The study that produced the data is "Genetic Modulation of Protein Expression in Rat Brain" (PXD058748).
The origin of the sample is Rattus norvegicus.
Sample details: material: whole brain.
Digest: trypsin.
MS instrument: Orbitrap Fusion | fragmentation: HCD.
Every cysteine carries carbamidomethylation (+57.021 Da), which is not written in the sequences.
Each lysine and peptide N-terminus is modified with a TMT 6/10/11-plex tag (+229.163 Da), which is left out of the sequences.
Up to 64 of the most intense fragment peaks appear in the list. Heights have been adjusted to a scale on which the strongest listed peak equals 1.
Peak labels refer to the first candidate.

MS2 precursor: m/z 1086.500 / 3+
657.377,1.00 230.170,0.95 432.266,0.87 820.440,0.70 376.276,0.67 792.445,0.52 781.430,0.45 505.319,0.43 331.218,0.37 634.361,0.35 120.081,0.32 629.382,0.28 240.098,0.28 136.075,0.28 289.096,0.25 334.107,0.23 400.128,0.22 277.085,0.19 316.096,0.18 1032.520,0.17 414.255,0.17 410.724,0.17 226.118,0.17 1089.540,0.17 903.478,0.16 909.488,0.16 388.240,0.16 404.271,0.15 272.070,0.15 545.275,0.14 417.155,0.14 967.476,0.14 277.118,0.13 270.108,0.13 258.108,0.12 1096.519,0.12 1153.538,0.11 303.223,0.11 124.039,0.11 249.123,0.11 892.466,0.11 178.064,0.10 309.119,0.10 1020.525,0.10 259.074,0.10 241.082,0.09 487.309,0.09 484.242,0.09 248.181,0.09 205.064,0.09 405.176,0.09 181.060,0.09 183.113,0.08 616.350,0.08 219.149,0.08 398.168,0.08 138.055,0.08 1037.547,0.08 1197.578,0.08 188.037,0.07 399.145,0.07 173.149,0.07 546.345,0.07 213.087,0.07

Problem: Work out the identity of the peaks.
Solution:
376.276,y1
505.319,y2
634.361,y3
781.430,y4
909.488,y5
1037.547,y6
1197.578,y7
331.218,b1
432.266,b2
657.377,b4
820.440,b5
967.476,b6
1096.519,b7
1153.538,b8
487.309,y2-H2O
616.350,y3-H2O
892.466,y5-NH3
1020.525,y6-NH3
414.255,b2-H2O
903.478,b6-CH4SO
1032.520,b7-CH4SO
1089.540,b8-CH4SO
303.223,a1
404.271,a2
629.382,a4
792.445,a5
205.064,internal-GM[Oxidation]
226.118,internal-PQ
240.098,internal-EQ-H2O
249.123,internal-FE-CO
258.108,internal-EQ
259.074,internal-M[Oxidation]E-H2O
277.085,internal-M[Oxidation]E
277.118,internal-FE
289.096,internal-QC
316.096,internal-M[Oxidation]EG-H2O
334.107,internal-M[Oxidation]EG
405.176,internal-FEQ
417.155,internal-QCQ
120.081,imm F
136.075,imm Y
230.170,whole tag

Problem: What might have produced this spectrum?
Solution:
1) TTPQYM[Oxidation]EGM[Oxidation]EQVFEQCQQFEEK, confident, 99%

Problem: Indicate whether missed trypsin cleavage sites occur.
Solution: Count: 0.

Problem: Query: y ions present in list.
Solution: y1, y2, y3, y4, y5, y6 and y7.